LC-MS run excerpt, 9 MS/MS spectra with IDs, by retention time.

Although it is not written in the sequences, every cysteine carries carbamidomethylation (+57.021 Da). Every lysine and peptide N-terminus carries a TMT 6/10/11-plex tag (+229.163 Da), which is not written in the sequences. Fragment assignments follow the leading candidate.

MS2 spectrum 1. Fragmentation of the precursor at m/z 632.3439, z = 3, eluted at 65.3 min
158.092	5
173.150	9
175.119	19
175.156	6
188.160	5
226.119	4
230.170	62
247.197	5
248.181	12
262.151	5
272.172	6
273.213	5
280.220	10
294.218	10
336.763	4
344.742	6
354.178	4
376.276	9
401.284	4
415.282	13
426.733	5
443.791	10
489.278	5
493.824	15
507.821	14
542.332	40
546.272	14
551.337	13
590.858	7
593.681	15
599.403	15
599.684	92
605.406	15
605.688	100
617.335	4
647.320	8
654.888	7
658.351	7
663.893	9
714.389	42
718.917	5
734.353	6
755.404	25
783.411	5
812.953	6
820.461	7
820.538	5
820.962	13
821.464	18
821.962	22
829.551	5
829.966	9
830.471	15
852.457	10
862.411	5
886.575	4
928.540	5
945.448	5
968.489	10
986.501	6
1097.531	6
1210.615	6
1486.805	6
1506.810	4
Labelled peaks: {"prec-98^3+": 599.684, "whole tag": 230.170, "y6": 714.389, "b6-98^2+": 542.332, "y1": 175.119, "b5^2+": 507.821, "b3^2+": 415.282, "y9-98": 968.489, "b1^2+": 294.218, "b4^2+": 443.791, "b8-98^2+": 654.888, "b7-98^2+": 590.858, "y11-98": 1210.615, "y10-98": 1097.531, "y7-98": 783.411, "y1-17": 158.092, "y2": 262.151, "b3": 829.551, "y4": 489.278, "b9-98^2+": 718.917, "y5": 617.335, "b4": 886.575, "internal-PQQ": 354.178}
Interpretation: KLEGQS[+79.9663]PQQVSR
How sure: confident
Runners-up: nothing close
Monoisotopic mass: 1894.0079 Da
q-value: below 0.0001
From protein: Tax1-binding protein 1 homolog (Tax1bp1, Q3UKC1)
Taxon: Mus musculus
Precursor neutral mass: 1894.010 Da
Order not shown by the fragments: L2-E3, Q9-V10

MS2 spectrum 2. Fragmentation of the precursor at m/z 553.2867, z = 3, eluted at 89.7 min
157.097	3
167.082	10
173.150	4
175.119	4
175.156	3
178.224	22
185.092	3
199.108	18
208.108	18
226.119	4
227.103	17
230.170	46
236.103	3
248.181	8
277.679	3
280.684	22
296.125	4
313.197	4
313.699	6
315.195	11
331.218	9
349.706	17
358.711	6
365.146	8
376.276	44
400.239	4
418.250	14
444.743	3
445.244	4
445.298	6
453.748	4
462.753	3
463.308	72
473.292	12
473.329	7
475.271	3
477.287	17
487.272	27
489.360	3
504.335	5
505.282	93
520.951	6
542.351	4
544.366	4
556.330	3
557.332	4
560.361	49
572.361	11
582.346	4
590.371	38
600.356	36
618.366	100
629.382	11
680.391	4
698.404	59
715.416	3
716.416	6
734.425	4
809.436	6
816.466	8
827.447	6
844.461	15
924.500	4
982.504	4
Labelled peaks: {"b4": 618.366, "b3": 505.282, "y2": 463.308, "y3": 560.361, "whole tag": 230.170, "y1": 376.276, "a4": 590.371, "b4-18": 600.356, "b3-18": 487.272, "y3^2+": 280.684, "internal-PE-28": 199.108, "a3": 477.287, "internal-PE": 227.103, "b6": 844.461, "b2": 418.250, "y4-98^2+": 315.195, "y4-98": 629.382, "internal-PS-18": 167.082, "b1": 331.218, "a6": 816.466, "y5-98^2+": 358.711, "y2-18": 445.298, "y5-98": 716.416, "y3-18": 542.351, "b2-18": 400.239, "internal-PS-28": 157.097, "internal-PS": 185.092, "b5": 715.416}
Interpretation: TSSLPESS[+79.9663]PSK
How sure: confident
Runners-up: nothing close
Monoisotopic mass: 1656.8377 Da
From protein: LIM domain and actin-binding protein 1 (Lima1, Q9ERG0)
Taxon: Mus musculus
Precursor neutral mass: 1656.838 Da
Order not shown by the fragments: S7-S8

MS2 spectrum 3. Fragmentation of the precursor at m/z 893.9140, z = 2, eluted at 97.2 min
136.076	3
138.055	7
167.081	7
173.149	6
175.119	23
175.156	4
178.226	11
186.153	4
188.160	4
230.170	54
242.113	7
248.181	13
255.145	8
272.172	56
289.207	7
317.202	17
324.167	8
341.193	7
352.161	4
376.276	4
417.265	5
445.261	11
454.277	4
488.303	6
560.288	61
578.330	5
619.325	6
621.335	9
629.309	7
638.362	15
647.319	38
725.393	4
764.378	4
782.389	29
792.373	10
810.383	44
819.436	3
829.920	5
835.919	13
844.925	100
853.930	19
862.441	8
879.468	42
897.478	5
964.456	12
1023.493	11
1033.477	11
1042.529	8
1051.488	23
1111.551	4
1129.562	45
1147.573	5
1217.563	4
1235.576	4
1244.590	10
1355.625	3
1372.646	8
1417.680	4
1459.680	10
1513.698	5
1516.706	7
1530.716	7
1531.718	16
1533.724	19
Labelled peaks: {"prec-98^2+": 844.925, "b3": 560.288, "y2": 272.172, "whole tag": 230.170, "y11-98": 1129.562, "b5": 810.383, "y9-98": 879.468, "b4": 647.319, "a5": 782.389, "b8": 1051.488, "y1": 175.119, "b1": 317.202, "y6-98": 638.362, "b7": 964.456, "b2": 445.261, "b8-18": 1033.477, "a8": 1023.493, "y12-98": 1244.590, "b5-18": 792.373, "y10-98": 1042.529, "y13-98": 1372.646, "y2-17": 255.145, "internal-PGS": 242.113, "y3-98": 341.193, "a1": 289.207, "b4-18": 629.309, "a4": 619.325, "a2": 417.265, "y4-98": 454.277, "b10": 1235.576, "b12-98": 1417.680, "b10-18": 1217.563, "y7-98": 725.393, "imm(Y)": 136.076}
Interpretation: SQDSYPGSPSLS[+79.9663]PR
How sure: confident
Runners-up: nothing close
Monoisotopic mass: 1785.8137 Da
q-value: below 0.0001
From protein: Ran-binding protein 10 (Ranbp10, Q6VN19)
Taxon: Mus musculus
Precursor neutral mass: 1785.813 Da
Order not shown by the fragments: P6-G7, P9-S10, L11-S12

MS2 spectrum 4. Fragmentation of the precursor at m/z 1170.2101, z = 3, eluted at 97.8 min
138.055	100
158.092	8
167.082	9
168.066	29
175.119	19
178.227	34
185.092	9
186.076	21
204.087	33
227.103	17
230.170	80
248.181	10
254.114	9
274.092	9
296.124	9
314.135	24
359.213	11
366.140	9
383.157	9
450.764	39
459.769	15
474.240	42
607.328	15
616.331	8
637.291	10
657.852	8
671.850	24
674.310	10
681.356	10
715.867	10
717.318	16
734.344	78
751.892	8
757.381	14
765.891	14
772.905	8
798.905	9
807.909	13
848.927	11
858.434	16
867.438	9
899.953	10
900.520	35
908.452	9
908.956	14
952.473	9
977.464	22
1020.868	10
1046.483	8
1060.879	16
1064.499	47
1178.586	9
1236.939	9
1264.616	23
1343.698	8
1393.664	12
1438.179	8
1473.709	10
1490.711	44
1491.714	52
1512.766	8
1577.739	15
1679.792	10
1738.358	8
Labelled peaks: {"whole tag": 230.170, "y8": 734.344, "y16 isotope": 1491.714, "y12": 1064.499, "y16": 1490.711, "b2": 474.240, "b4-98^2+": 450.764, "b4-98": 900.520, "internal-PSE": 314.135, "b8-98^2+": 671.850, "y14": 1264.616, "y11": 977.464, "y1": 175.119, "y8-17": 717.318, "y17": 1577.739, "b7-98^2+": 607.328, "b10-98^2+": 765.891, "y15": 1393.664, "b1": 359.213, "y7": 637.291, "internal-PSE-18": 296.124, "y1-17": 158.092, "y12-18": 1046.483}
Interpretation: EDKS[+79.9663]PSEESTTTTSPESISGSVPSSGSSGR
How sure: fairly confident
Runners-up: EDKSPS[+79.9663]EESTTTTSPESISGSVPSSGSSGR (doubtful)
Positional isomers that this scan does not fully resolve.
Monoisotopic mass: 3507.6143 Da
From protein: UV excision repair protein RAD23 homolog A (Rad23a, P54726)
Taxon: Mus musculus
Precursor neutral mass: 3507.608 Da
Order not shown by the fragments: K3-T13, S17-I18, G20-V22, S24-G29

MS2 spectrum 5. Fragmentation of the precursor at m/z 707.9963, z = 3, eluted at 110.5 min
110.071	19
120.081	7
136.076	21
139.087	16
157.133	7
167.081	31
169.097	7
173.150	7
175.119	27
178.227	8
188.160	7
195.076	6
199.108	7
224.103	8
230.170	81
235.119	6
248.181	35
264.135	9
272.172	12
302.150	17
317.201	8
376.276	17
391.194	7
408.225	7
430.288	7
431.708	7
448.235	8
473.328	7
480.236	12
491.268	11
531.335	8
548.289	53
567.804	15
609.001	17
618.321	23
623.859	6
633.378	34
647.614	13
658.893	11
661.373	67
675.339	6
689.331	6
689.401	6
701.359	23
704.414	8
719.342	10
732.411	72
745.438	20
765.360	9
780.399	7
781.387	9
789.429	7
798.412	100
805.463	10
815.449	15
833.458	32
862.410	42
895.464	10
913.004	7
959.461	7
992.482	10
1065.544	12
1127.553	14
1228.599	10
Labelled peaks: {"y8-64": 798.412, "whole tag": 230.170, "b6": 732.411, "b5": 661.373, "b4": 548.289, "y8": 862.410, "a5": 633.378, "b7": 833.458, "y1": 175.119, "y6": 618.321, "y7-64": 701.359, "imm(Y)": 136.076, "b7-18": 815.449, "y9^2+": 480.236, "b9-98": 1065.544, "b3": 491.268, "y9-64": 895.464, "a7": 805.463, "y7": 765.360, "b1": 317.201, "y9-64^2+": 448.235, "a6": 704.414, "y3": 391.194, "y9": 959.461, "y8^2+": 431.708, "prec-98^3+": 675.339}
Interpretation: SSSGLATYS[+79.9663]PPM[+15.9949]GAVSER
How sure: confident
Runners-up: nothing close
Monoisotopic mass: 2120.9652 Da
From protein: Neurofibromin (Nf1, Q04690)
Taxon: Mus musculus
Precursor neutral mass: 2120.967 Da
Order not shown by the fragments: Y8-S9, G13-V15, S16-E17

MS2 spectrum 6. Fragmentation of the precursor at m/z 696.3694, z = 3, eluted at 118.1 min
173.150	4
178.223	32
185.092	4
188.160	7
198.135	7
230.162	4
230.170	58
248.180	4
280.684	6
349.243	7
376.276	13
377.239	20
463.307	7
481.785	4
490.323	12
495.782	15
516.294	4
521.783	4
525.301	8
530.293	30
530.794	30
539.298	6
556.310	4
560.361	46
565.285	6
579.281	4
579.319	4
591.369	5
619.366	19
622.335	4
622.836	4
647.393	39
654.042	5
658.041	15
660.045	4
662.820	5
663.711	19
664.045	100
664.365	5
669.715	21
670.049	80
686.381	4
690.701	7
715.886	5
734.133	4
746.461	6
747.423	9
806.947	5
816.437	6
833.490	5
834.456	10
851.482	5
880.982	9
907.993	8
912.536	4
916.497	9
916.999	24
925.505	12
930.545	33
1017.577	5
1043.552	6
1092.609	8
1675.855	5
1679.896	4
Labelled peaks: {"whole tag": 230.170, "y3": 560.361, "y4": 647.393, "y7": 930.545, "b7-98^2+ isotope": 530.794, "b7-98^2+": 530.293, "b1": 377.239, "b3": 619.366, "prec-98^3+": 663.711, "b6^2+": 495.782, "y1": 376.276, "b2": 490.323, "b5": 834.456, "b4": 747.423, "y2": 463.307, "a1": 349.243, "prec-17^3+": 690.701, "y3^2+": 280.684, "y5": 746.461, "a3": 591.369, "y6": 833.490, "y13-98^2+": 806.947, "b7^2+": 579.281, "y7-18": 912.536, "b9-98^2+ isotope": 622.836, "b9-98^2+": 622.335}
Interpretation: FLEQSRS[+79.9663]PSVSPSK
How sure: confident
Runners-up: nothing close
Monoisotopic mass: 2086.0866 Da
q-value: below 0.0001
From protein: Syndetin (Vps50, Q8CI71)
Taxon: Mus musculus
Precursor neutral mass: 2086.086 Da
Order not shown by the fragments: none

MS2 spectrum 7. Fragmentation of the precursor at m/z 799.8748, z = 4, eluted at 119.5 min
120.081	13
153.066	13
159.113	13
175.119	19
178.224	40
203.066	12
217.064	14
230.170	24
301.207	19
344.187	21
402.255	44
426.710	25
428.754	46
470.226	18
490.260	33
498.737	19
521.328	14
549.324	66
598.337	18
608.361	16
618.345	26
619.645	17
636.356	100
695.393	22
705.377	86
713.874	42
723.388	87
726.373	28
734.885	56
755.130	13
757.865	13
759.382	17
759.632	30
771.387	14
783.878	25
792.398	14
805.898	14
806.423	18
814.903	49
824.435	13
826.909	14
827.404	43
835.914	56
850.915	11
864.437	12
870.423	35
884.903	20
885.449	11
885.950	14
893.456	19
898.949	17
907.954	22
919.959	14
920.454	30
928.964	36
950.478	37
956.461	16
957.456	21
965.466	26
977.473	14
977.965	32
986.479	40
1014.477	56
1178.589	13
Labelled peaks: {"b4": 636.356, "b5": 723.388, "b5-18": 705.377, "b3": 549.324, "b8": 1014.477, "y14-98^2+": 734.885, "y16-98^2+": 835.914, "y7^2+": 428.754, "b2": 402.255, "y19-98^2+": 986.479, "b8-64": 950.478, "y18-98^2+": 928.964, "b6": 870.423, "y4": 490.260, "b4-18": 618.345, "y14^2+": 783.878, "whole tag": 230.170, "a5": 695.393, "b7": 957.456, "y16^2+": 884.903, "b1": 301.207, "y1": 175.119, "b7-64": 893.456, "b6-64": 806.423, "y11-98^2+": 598.337, "a4": 608.361, "y15-98^2+": 792.398, "a3": 521.328, "y17-98^2+ isotope": 885.950, "b10-64": 1178.589, "imm(F)": 120.081, "internal-DS": 203.066, "y17-98^2+": 885.449}
Interpretation: ATFSSM[+15.9949]SGLDSVSDSGEGRGS[+79.9663]PLREVSR
How sure: fairly confident
Runners-up: nothing close
Monoisotopic mass: 3195.4706 Da
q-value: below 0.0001
From protein: LIM domain only 7 (Lmo7, A0AAQ4VMW3)
Taxon: Mus musculus
Precursor neutral mass: 3195.470 Da
Order not shown by the fragments: L9-V12, S13-D14, S15-S21, P22-R24, E25-S27

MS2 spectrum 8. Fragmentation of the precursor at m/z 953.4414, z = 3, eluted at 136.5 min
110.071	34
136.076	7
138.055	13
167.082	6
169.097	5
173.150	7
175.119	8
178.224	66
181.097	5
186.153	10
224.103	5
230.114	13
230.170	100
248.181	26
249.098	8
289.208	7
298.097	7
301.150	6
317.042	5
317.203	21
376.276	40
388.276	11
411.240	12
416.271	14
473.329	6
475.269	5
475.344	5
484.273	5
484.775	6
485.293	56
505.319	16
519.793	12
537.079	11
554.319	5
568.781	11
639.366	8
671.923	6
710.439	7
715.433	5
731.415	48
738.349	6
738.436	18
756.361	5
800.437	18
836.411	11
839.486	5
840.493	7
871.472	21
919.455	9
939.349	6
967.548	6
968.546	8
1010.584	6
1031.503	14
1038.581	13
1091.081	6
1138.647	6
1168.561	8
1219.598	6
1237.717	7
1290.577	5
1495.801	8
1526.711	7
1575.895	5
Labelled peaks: {"whole tag": 230.170, "b3-98": 485.293, "y4": 731.415, "y1": 376.276, "imm(H)": 110.071, "b1": 317.203, "y6-98": 871.472, "b6-98": 738.436, "y5-98": 800.437, "y2": 505.319, "y7-98": 1031.503, "b2": 416.271, "b9-98": 1038.581, "internal-TQ": 230.114, "a2": 388.276, "b6": 836.411, "b7-18": 919.455, "b5-98": 639.366, "y8-98": 1168.561, "internal-HC": 298.097, "a1": 289.208, "internal-TQA": 301.150, "b8-98": 967.548, "b7-98": 839.486}
Interpretation: SVS[+79.9663]PGVTQAVVEEHCAS[+79.9663]PEEK
How sure: confident
Runners-up: nothing close
Monoisotopic mass: 2857.3012 Da
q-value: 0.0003
From protein: Microtubule-associated protein 1B (Map1b, P14873)
Taxon: Mus musculus
Precursor neutral mass: 2857.302 Da
Order not shown by the fragments: S3-V6, T7-S17, P18-E19

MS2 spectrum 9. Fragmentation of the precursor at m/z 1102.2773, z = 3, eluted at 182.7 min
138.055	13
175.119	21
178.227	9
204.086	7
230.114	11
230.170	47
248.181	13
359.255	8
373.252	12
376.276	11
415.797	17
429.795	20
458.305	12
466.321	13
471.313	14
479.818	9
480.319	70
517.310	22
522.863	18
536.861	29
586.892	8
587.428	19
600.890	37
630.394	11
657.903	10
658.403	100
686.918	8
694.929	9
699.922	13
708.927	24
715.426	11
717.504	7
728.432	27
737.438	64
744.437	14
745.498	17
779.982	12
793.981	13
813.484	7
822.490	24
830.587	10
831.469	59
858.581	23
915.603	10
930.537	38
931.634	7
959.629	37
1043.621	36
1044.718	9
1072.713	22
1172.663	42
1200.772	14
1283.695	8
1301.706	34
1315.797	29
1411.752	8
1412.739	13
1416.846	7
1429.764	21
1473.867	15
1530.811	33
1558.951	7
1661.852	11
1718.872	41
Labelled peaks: {"b8^2+": 658.403, "b5^2+": 480.319, "b10^2+": 737.438, "y8": 831.469, "whole tag": 230.170, "y11": 1172.663, "y16": 1718.872, "y9": 930.537, "b5": 959.629, "b7^2+": 600.890, "y10": 1043.621, "y12": 1301.706, "y14": 1530.811, "b6^2+": 536.861, "b8": 1315.797, "b10-18^2+": 728.432, "b12^2+": 822.490, "b9^2+": 708.927, "b4": 858.581, "b6": 1072.713, "y5": 517.310, "y13": 1429.764, "y1": 175.119, "b4^2+": 429.795, "b1": 587.428, "b3": 745.498, "b10": 1473.867, "b5-18^2+": 471.313, "b7": 1200.772, "y7": 744.437, "y13-17": 1412.739, "b9-18^2+": 699.922, "b11^2+": 793.981, "b3^2+": 373.252, "internal-TQ": 230.114, "y6": 630.394, "y15": 1661.852, "a4": 830.587, "a6": 1044.718, "y12-18": 1283.695, "y13-18": 1411.752, "b9": 1416.846, "b12-18^2+": 813.484, "a3": 717.504, "a5": 931.634}
Interpretation: KGTITIQDTGIGMTQEELVSNLGTIAR
How sure: confident
Runners-up: nothing close
Monoisotopic mass: 3303.8114 Da
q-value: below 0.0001
From protein: Heat shock protein 75 kDa, mitochondrial (Trap1, Q9CQN1)
Taxon: Mus musculus
Precursor neutral mass: 3303.810 Da
Order not shown by the fragments: G2-T3, G23-A26

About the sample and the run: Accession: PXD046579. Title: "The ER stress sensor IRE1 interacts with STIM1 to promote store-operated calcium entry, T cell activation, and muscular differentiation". organism=Mus musculus. Phosphoproteomic comparison of IRE1 knockout mouse embryonic fibroblasts with knockout cells re-expressing HA-tagged IRE1, grown in 25 mM glucose medium. Biological replicates of both genotypes were TMT-labelled, pooled and analysed in a single multiplexed run after phosphopeptide enrichment. The sample: strain: mouse embryonic fibroblasts; material: cells; medium: 25 mM glucose medium; extract: Fe-NTA phosphopeptide enrichment; mixed genotypes: IRE1 knockout and IRE1 knockout with IRE1-HA re-expression. The enzyme used for digestion was trypsin. Fragment spectra were generated by HCD and measured on Orbitrap Fusion Lumos.